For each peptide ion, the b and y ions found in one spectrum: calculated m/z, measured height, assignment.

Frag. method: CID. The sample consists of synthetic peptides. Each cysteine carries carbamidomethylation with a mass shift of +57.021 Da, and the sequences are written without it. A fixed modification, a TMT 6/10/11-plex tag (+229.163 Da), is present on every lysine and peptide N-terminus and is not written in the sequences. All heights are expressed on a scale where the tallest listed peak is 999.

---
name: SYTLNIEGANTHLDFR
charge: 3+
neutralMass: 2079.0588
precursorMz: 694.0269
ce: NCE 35
m_z: [322.187, 437.214, 451.728, 480.266, 515.757, 550.298, 580.278, 581.313, 636.820, 687.357, 765.891, 788.405, 808.440, 822.433, 879.947, 882.439, 902.448, 921.524, 953.481, 973.485, 1030.506, 1050.567, 1107.588, 1159.549, 1178.625]
y: [370, 30, 10, 10, 50, 30, 30, 70, 20, 30, 60, 40, 160, 50, 999, 20, 60, 50, 20, 20, 90, 60, 10, 40, 20]
assignment: ["y2", "y3", "y7²⁺", "b2", "y9²⁺", "y4", "y10²⁺", "b3", "y11²⁺", "y5", "b12²⁺", "y6", "b5", "b13²⁺", "b14²⁺", "y15²⁺", "y7", "b6", "b15²⁺", "y8", "y9", "b7", "b8", "y10", "b9"]

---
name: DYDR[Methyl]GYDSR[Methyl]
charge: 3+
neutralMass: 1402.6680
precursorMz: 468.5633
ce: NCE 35
m_z: [189.135, 276.167, 345.197, 391.194, 397.206, 507.248, 530.246, 564.762, 608.278, 611.278, 623.287]
y: [10, 390, 40, 90, 30, 10, 50, 999, 20, 30, 110]
assignment: ["y1", "y2", "b1", "y3", "b4²⁺", "b6²⁺", "y8²⁺", "b7²⁺", "b8²⁺", "y5", "b3"]

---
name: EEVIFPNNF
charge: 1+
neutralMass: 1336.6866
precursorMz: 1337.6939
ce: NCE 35
m_z: [488.255, 491.225, 587.324, 638.293, 700.408, 847.476, 944.529, 1058.572, 1172.615]
y: [210, 20, 400, 40, 669, 999, 20, 60, 130]
assignment: ["b2", "y4", "b3", "y5", "b4", "b5", "b6", "b7", "b8"]

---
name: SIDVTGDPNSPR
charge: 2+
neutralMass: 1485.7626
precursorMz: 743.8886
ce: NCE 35
m_z: [317.202, 430.286, 545.313, 570.299, 644.382, 802.451, 843.396, 917.478, 942.464, 1057.491, 1170.575]
y: [20, 20, 160, 999, 40, 10, 20, 949, 90, 20, 10]
assignment: ["b1", "b2", "b3", "y5", "b4", "b6", "y8", "b7", "y9", "y10", "y11"]

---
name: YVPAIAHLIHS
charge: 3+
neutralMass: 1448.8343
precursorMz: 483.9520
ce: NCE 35
m_z: [243.109, 303.672, 339.190, 356.193, 393.234, 395.732, 469.277, 479.777, 491.290, 492.302, 547.832, 589.355, 604.374, 606.336, 660.392, 672.903, 677.373, 773.476, 790.457, 844.513, 861.494]
y: [60, 150, 200, 70, 30, 110, 250, 20, 250, 210, 669, 40, 999, 310, 779, 150, 310, 230, 60, 180, 10]
assignment: ["y2", "y5²⁺", "y6²⁺", "y3", "b1", "y7²⁺", "y4", "y9²⁺", "b7²⁺", "b2", "b8²⁺", "b3", "b9²⁺", "y5", "b4", "b10²⁺", "y6", "b5", "y7", "b6", "y8"]

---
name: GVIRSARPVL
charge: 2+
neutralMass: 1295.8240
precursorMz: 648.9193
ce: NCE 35
m_z: [287.192, 328.223, 371.742, 386.260, 407.261, 456.293, 484.324, 485.311, 499.344, 505.827, 533.838, 555.361, 583.372, 642.393, 655.445, 742.477, 798.494, 813.514, 911.578, 969.616, 1010.647]
y: [30, 50, 10, 60, 10, 30, 40, 739, 50, 20, 110, 40, 999, 130, 40, 20, 20, 40, 30, 70, 10]
assignment: ["b1", "y3", "b5²⁺", "b2", "b6²⁺", "y8²⁺", "y4", "b7²⁺", "b3", "y9²⁺", "b8²⁺", "y5", "b9²⁺", "y6", "b4", "b5", "y7", "b6", "y8", "b7", "y9"]

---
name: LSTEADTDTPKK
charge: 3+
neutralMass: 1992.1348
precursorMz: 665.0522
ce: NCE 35
m_z: [343.254, 376.276, 415.797, 430.286, 466.321, 523.834, 531.334, 574.358, 631.871, 731.414, 733.534, 782.435, 809.440, 825.951, 830.586, 846.441, 931.634, 947.488, 1062.515, 1163.563]
y: [50, 60, 120, 30, 999, 20, 30, 649, 60, 60, 30, 40, 70, 150, 50, 370, 30, 20, 450, 20]
assignment: ["b1", "y1", "y3²⁺", "b2", "y4²⁺", "y5²⁺", "b3", "y6²⁺", "y7²⁺", "b5", "y2", "y10²⁺", "b11²⁺", "y11²⁺", "y3", "b6", "y4", "b7", "b8", "b9"]

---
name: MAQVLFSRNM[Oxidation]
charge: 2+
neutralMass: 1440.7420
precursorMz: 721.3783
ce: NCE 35
m_z: [280.096, 361.211, 432.248, 436.197, 441.729, 505.758, 523.229, 560.306, 581.834, 638.855, 659.375, 670.298, 772.459, 783.382, 882.450, 919.527, 1006.559, 1010.509, 1081.546, 1162.660, 1276.703]
y: [41, 387, 275, 61, 41, 51, 194, 642, 999, 968, 846, 357, 775, 408, 245, 612, 214, 265, 469, 41, 31]
assignment: ["y2", "b1", "b2", "y3", "y7²⁺", "y8²⁺", "y4", "b3", "b8²⁺", "b9²⁺", "b4", "y5", "b5", "y6", "y7", "b6", "b7", "y8", "y9", "b8", "b9"]

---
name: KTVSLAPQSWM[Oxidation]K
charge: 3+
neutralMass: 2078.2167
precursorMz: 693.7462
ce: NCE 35
m_z: [344.742, 376.276, 394.276, 437.792, 494.334, 511.271, 523.311, 529.852, 546.789, 578.379, 642.408, 646.847, 685.924, 709.390, 778.964, 787.544, 796.422, 852.481, 874.576, 924.481, 987.660, 1021.534, 1058.697, 1092.571]
y: [19, 77, 58, 192, 384, 230, 96, 999, 38, 38, 135, 19, 19, 58, 38, 19, 135, 58, 19, 19, 77, 269, 384, 19]
assignment: ["b2²⁺", "y1", "b3²⁺", "b4²⁺", "b5²⁺", "y6²⁺", "y2", "b6²⁺", "y7²⁺", "b7²⁺", "b8²⁺", "y9²⁺", "b9²⁺", "y3", "b10²⁺", "b3", "y4", "b11²⁺", "b4", "y5", "b5", "y6", "b6", "y7"]

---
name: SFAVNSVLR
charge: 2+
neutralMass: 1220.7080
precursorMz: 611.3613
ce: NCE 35
m_z: [175.119, 237.655, 288.203, 317.202, 387.271, 453.264, 464.271, 474.303, 535.308, 588.346, 634.376, 687.415, 748.419, 758.452, 835.451, 905.520, 934.520, 1047.604]
y: [170, 20, 90, 460, 100, 30, 390, 140, 999, 400, 809, 370, 500, 629, 799, 729, 909, 699]
assignment: ["y1", "y4²⁺", "y2", "b1", "y3", "y8²⁺", "b2", "y4", "b3", "y5", "b4", "y6", "b5", "y7", "b6", "y8", "b7", "b8"]

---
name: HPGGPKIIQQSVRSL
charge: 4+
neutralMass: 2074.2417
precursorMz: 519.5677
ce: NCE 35
m_z: [261.155, 289.666, 338.192, 345.201, 367.229, 375.235, 382.578, 409.230, 420.273, 462.959, 464.282, 465.772, 467.631, 474.303, 499.982, 505.645, 534.656, 561.336, 567.679, 570.347, 573.363, 578.325, 619.712, 629.905, 648.723, 689.394, 693.935, 700.943, 749.469, 757.964, 777.980, 801.480, 817.453, 930.537]
y: [40, 50, 10, 360, 500, 40, 979, 30, 549, 639, 20, 110, 20, 80, 100, 230, 110, 210, 30, 999, 220, 50, 20, 160, 50, 300, 80, 80, 50, 100, 40, 40, 290, 50]
assignment: ["b3²⁺", "b4²⁺", "b5²⁺", "y6²⁺", "b1", "y3", "b7³⁺", "y7²⁺", "b8³⁺", "b9³⁺", "b2", "y8²⁺", "y10³⁺", "y4", "y11³⁺", "b10³⁺", "b11³⁺", "y5", "b12³⁺", "y14³⁺", "b7²⁺", "b4", "b13³⁺", "b8²⁺", "b14³⁺", "y6", "b9²⁺", "y10²⁺", "y11²⁺", "b10²⁺", "y12²⁺", "b11²⁺", "y7", "y8"]

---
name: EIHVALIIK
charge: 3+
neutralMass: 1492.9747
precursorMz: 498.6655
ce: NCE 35
m_z: [301.726, 305.182, 354.716, 358.268, 359.213, 376.276, 390.234, 393.786, 443.320, 446.776, 472.297, 503.318, 559.860, 568.392, 602.444, 609.356, 708.424, 715.528, 779.461, 786.565]
y: [10, 110, 150, 20, 10, 290, 500, 20, 30, 999, 40, 130, 140, 20, 200, 60, 20, 120, 20, 60]
assignment: ["y3²⁺", "b3²⁺", "b4²⁺", "y4²⁺", "b1", "y1", "b5²⁺", "y5²⁺", "y6²⁺", "b6²⁺", "b2", "b7²⁺", "b8²⁺", "y8²⁺", "y3", "b3", "b4", "y4", "b5", "y5"]

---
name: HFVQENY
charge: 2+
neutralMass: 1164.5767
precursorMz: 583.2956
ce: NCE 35
m_z: [182.081, 296.124, 367.229, 371.216, 425.167, 435.737, 492.759, 514.298, 553.225, 613.366, 652.294, 741.424, 799.362, 870.467, 984.510]
y: [41, 102, 41, 122, 82, 326, 999, 143, 122, 408, 20, 367, 20, 306, 61]
assignment: ["y1", "y2", "b1", "b4²⁺", "y3", "b5²⁺", "b6²⁺", "b2", "y4", "b3", "y5", "b4", "y6", "b5", "b6"]

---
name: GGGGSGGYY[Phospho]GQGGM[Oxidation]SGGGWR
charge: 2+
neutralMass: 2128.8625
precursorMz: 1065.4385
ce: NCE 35
m_z: [344.213, 361.198, 401.235, 418.220, 458.256, 475.241, 532.263, 533.230, 545.288, 602.310, 619.295, 654.745, 659.331, 736.277, 764.787, 766.330, 793.298, 822.394, 823.352, 836.814, 865.325, 880.373, 893.836, 922.346, 1008.432, 1122.445, 1250.504, 1307.526, 1308.483, 1364.547, 1471.546, 1511.582, 1528.568, 1585.589, 1598.614, 1655.636, 1672.621, 1712.657, 1729.642, 1769.679, 1786.664, 1843.685, 1955.758]
y: [90, 70, 160, 80, 210, 180, 300, 80, 400, 340, 240, 10, 220, 20, 50, 60, 100, 420, 230, 90, 50, 390, 110, 80, 999, 130, 589, 180, 280, 150, 40, 220, 240, 180, 80, 60, 40, 70, 60, 90, 40, 80, 140]
assignment: ["b2", "y2", "b3", "y3", "b4", "y4", "y5", "y11²⁺", "b5", "b6", "y6", "y12²⁺", "b7", "y13²⁺", "y14²⁺", "y7", "y15²⁺", "b8", "y8", "y16²⁺", "y17²⁺", "y9", "y18²⁺", "y19²⁺", "y10", "b10", "b11", "b12", "y12", "b13", "y13", "b14", "y14", "y15", "b15", "b16", "y16", "b17", "y17", "b18", "y18", "y19", "b19"]